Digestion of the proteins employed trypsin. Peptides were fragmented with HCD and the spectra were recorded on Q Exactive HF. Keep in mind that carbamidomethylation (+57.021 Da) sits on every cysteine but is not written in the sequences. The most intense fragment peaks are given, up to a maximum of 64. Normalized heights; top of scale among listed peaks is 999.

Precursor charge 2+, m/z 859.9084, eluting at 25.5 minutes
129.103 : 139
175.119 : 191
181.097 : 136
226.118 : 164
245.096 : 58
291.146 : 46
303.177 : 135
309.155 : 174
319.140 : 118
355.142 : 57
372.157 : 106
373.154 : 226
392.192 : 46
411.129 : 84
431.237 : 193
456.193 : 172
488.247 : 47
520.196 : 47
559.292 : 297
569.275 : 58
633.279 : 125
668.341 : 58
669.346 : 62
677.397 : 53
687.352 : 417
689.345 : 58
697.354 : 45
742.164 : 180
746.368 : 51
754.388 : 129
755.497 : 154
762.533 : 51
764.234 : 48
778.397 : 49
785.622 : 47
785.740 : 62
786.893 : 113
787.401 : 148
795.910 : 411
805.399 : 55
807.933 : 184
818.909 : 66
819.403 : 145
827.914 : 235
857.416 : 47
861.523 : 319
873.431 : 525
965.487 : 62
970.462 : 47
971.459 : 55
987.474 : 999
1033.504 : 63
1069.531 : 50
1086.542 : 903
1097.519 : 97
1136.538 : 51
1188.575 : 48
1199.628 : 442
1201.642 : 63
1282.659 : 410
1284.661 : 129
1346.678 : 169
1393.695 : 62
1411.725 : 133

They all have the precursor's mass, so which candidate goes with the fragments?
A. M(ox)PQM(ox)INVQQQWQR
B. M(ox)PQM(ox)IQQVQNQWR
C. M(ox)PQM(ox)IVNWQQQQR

The answer is M(ox)PQM(ox)IVNWQQQQR, option C.

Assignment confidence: secure
Peak annotations:
- 175.119: y(1) +R
- 303.177: y(2) +Q
- 431.237: y(3) +Q
- 559.292: y(4) +Q
- 687.352: y(5) +Q
- 873.431: y(6) +W
- 987.474: y(7) +N
- 1086.542: y(8) +V
- 1199.628: y(9) +I
- 1346.678: y(10) +M(ox)
- 245.096: b(2) +M(ox)P
- 373.154: b(3) +Q
- 520.196: b(4) +M(ox)
- 633.279: b(5) +I
- 970.462: y(7)-NH3
- 1069.531: y(8)-NH3
- 1282.659: y(10)-CH4SO
- 181.097: b(2)-CH4SO
- 309.155: b(3)-CH4SO
- 355.142: b(3)-H2O
- 456.193: b(4)-CH4SO
- 569.275: b(5)-CH4SO
- 668.341: b(6)-CH4SO
- 827.914: precursor-CH4SO²⁺
- 226.118: internal PQ
- 971.459: y(7)-NH3+i